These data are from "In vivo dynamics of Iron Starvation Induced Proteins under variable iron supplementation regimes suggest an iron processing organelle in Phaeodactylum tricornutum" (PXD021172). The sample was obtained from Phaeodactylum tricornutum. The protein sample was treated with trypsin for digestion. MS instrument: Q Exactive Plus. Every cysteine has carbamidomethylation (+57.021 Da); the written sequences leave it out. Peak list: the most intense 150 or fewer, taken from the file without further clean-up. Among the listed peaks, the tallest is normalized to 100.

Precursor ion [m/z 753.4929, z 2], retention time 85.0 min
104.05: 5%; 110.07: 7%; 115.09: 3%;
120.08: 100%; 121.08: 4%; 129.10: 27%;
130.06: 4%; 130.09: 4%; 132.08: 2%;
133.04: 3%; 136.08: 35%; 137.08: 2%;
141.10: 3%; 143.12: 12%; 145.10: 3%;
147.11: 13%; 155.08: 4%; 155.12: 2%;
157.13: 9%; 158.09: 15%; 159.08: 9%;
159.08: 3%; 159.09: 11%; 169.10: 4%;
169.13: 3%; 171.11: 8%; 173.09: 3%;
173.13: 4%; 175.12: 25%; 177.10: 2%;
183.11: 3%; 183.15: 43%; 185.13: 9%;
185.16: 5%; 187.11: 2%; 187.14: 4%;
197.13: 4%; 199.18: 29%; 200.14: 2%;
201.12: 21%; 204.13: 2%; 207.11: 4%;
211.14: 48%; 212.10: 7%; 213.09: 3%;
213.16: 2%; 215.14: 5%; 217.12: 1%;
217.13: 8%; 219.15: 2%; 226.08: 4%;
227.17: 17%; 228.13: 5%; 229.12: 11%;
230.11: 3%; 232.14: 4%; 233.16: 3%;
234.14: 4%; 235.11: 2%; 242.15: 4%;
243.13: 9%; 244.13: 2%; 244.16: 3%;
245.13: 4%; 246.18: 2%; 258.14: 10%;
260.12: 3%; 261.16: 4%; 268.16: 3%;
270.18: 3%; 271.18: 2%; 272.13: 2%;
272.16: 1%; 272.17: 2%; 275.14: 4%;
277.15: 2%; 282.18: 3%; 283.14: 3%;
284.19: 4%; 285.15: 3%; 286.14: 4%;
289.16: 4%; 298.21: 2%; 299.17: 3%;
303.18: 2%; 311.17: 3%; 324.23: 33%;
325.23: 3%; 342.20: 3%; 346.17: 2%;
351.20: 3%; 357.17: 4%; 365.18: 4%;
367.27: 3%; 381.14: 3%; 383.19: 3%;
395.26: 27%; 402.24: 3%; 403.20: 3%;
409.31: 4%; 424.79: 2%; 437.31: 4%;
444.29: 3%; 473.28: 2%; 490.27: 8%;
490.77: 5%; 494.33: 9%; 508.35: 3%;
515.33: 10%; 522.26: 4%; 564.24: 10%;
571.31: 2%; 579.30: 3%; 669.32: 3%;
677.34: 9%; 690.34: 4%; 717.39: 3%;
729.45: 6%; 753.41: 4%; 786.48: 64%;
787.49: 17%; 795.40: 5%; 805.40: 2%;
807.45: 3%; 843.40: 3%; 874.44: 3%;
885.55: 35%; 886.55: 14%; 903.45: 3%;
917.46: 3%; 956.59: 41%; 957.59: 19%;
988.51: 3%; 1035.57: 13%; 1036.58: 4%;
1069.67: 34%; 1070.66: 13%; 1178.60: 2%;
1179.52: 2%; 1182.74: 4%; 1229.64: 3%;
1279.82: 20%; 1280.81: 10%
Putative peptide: ILPLLAVGTIALVGR
Confidence: 99%
Mass error: +0.5 ppm | Bonds covered: 11 of 14 | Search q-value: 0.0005 | Protein match: Uncharacterized protein (PTTT1_LOCUS32869, A0A8J9TRA0) | Taxon: Phaeodactylum tricornutum | Observed mass: 1504.971 Da | Cleavage: one end was not made by the enzyme
Annotation:
  786.48 y8
  956.59 y10
  885.55 y9
  1069.67 y11
  324.23 b3
  199.18 a2
  395.26 internal PLLA
  175.12 y1
  1279.82 y13
  957.59 y10 isotope
  787.49 y8 isotope
  227.17 b2
  158.09 y1-NH3
  515.33 y5
  258.14 internal VGT
  1280.81 y13 isotope
  494.33 internal PLLAV
  729.45 y7
  228.13 internal AVG
  232.14 y2
  409.31 a4
  437.31 b4
  284.19 internal LAV
  1182.74 y12
  444.29 y4
  325.23 b3 isotope
  298.21 internal LLA
  272.16 internal GTI